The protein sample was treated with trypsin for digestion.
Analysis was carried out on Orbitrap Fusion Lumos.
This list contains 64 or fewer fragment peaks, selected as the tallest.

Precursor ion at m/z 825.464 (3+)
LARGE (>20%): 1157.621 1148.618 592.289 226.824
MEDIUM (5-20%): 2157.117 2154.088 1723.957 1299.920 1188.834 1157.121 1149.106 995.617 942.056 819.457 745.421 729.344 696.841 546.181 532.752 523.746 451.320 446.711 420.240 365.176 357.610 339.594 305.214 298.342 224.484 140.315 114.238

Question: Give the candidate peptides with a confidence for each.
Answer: [+304.2071]-DGDHYATLNTAQK[+304.2071]K[+304.2071]
Confidence in the match: 0.99

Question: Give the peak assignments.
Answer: 305.21 (tag ion); 365.18 (b4++); 420.24 (b1+); 446.71 (b5++); 451.32 (y1+); 523.75 (b7-H2O++); 532.75 (b7++); 592.29 (b3+); 696.84 (b10++); 729.34 (b4+); 819.46 (p-H2O+++); 942.06 (y11++)

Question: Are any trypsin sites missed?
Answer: 1 found, after K13.

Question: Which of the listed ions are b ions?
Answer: b1, b3, b4, b5, b7 and b10.